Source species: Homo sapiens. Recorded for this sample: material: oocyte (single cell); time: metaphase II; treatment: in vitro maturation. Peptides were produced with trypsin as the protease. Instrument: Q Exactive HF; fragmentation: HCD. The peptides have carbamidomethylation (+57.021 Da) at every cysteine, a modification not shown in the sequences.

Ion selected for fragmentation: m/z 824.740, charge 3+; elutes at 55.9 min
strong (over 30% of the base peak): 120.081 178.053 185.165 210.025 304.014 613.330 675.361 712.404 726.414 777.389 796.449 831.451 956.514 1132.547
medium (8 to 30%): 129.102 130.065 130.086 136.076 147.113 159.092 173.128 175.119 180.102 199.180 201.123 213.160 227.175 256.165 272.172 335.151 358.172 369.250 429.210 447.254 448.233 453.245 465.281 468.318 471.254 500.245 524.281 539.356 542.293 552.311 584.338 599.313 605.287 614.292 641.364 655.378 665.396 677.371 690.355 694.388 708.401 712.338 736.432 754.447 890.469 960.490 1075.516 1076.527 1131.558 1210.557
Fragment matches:
173.128  a2
175.119  y1
201.123  b2
335.151  y2
429.210  int. LSNN
448.233  y3
465.281  int. LTHL
552.311  b5
605.287  b11-H2O^2+
614.292  b11^2+
675.361  y5
712.338  b6
831.451  y7
960.490  y8
1075.516  y9
1076.527  y9 iso1
1132.547  y10
1210.557  b11-NH3
Sequence: SLTHLCLSNNSLGN[+0.9840]EGVNLLCR (confident, 98%)
Modified residues: deamidation on N14
Molecular formula: C101H170N32O36S2
Monoisotopic mass: 2471.1897 Da
Matched intensity: 29%
Bonds covered: 12 of 21
Residues whose order the peaks leave open: S1-L2, T3-L5, L7-S11, G16-V17, N18-L19